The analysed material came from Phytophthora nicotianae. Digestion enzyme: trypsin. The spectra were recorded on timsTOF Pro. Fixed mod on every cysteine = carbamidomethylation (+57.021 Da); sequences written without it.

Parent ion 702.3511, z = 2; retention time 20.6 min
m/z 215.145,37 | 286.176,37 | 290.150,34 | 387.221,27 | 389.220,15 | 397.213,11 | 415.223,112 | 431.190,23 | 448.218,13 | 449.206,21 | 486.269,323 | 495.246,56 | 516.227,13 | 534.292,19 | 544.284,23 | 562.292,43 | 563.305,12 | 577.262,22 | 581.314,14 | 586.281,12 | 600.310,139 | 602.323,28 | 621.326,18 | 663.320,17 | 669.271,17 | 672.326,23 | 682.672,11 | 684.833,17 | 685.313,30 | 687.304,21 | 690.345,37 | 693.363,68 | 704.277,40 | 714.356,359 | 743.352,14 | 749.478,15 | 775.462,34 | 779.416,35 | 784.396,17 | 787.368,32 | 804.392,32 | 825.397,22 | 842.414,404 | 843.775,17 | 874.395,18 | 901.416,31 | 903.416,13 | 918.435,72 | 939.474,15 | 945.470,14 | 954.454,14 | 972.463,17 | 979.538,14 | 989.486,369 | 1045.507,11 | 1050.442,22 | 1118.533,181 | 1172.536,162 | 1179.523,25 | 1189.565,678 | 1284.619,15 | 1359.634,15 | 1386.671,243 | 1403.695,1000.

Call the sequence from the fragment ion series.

Taking the precursor at m/z 702.3511 with its charge of 2+, we get a neutral mass of 1402.688 Da.

y ladder (C-terminus first), start = water + proton (19.018):
y2 290.150: +271.132 = possibly D + R (order not shown)
y3 389.220: +99.070 = V
y4 486.269: +97.049 = P
y5 600.310: +114.041 = N
y6 714.356: +114.046 = N
y7 842.414: +128.058 = Q
y8 989.486: +147.072 = F
y9 1118.533: +129.047 = E
y10 1189.565: +71.032 = A
Delta mass, final y ion to intact peptide (MH+): 214.13 = possibly L/I + T (order not shown)

b ions, from the N-terminus, starting at a proton (1.007):
b? 286.176: +285.169 = an unread stretch
b? 415.223: +129.047 = E
b? 562.292: +147.069 = F
b? 690.345: +128.053 = Q
b? 804.392: +114.047 = N
b? 918.435: +114.043 = N

Partial sequence: [gap 214.13]AEFQNNPV[gap 271.132].

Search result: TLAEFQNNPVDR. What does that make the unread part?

214.13 Da is TL, whose residues add up to 214.132.
271.132 Da is DR, whose residues add up to 271.128.
The whole peptide comes to 1402.684 Da, against 1402.688 measured.

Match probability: 0.99
Fragment matches:
m/z 290.150: y2
m/z 389.220: y3
m/z 486.269: y4
m/z 600.310: y5
m/z 714.356: y6
m/z 842.414: y7
m/z 989.486: y8
m/z 495.246: y8²⁺
m/z 1118.533: y9
m/z 1189.565: y10
m/z 286.176: b3
m/z 415.223: b4
m/z 562.292: b5
m/z 690.345: b6
m/z 804.392: b7
m/z 918.435: b8
m/z 825.397: y7-NH3
m/z 972.463: y8-NH3
m/z 1172.536: y10-NH3
m/z 586.281: y10-H2O²⁺
m/z 1284.619: y11-H2O
m/z 397.213: b4-H2O
m/z 544.284: b5-H2O
m/z 672.326: b6-H2O
m/z 787.368: b7-NH3
m/z 901.416: b8-NH3
m/z 534.292: a5
m/z 1403.695: precursor